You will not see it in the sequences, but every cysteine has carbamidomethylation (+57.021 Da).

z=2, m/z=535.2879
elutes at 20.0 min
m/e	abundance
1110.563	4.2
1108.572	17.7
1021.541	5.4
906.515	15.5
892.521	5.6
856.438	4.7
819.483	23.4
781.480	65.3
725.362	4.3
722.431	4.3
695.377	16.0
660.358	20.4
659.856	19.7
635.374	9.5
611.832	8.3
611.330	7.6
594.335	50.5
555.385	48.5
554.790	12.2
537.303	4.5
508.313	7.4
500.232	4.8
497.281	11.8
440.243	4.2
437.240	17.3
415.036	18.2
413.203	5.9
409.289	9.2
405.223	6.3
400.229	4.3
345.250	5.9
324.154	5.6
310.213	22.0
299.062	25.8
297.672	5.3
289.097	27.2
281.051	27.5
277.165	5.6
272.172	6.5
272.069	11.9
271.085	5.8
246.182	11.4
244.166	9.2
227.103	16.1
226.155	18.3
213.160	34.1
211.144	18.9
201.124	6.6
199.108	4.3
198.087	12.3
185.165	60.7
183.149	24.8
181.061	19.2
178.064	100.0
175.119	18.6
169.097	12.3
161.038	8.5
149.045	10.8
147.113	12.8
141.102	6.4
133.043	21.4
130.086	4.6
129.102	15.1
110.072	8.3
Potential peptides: {"CQPEPLVVK": "high"}
PTMs: only the fixed ones | Chemical formula: C47H80N12O14S | Calculated mass: 1068.5638 Da | Error: -2.4 ppm | Residues whose order the peaks leave open: C1-Q2, P3-E4, P5-L6
Interpreted peaks: y(1)-H2O 129.102, y(1)-NH3 130.086, a(1) 133.043, y(1) 147.113, y(2) 246.182, b(2)-H2O 271.085, b(2)-NH3 272.069, b(2) 289.097, internal-PLV 310.213, internal-PEP 324.154, y(3) 345.250, internal-PEPL 437.240, y(5) 555.385, internal-PEPLVV 635.374, y(7) 781.480, y(8)-NH3 892.521
Probably mixed in: IVAPISDSPKPPPQR (3+, m/z 534.64): y(1) 175.119, b(2) 213.160, y(3) 400.229, y(4) 497.281, y(5) 594.335, y(6) 722.431, y(7) 819.483, y(8) 906.515, y(9) 1021.541, y(10) 1108.572

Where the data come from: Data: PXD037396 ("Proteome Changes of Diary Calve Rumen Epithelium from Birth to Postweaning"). The biological material was derived from Bos taurus. The sample: strain: Holstein; material: rumen epithelium. The digest was prepared with trypsin. Note that the data were acquired on Q Exactive HF with HCD fragmentation.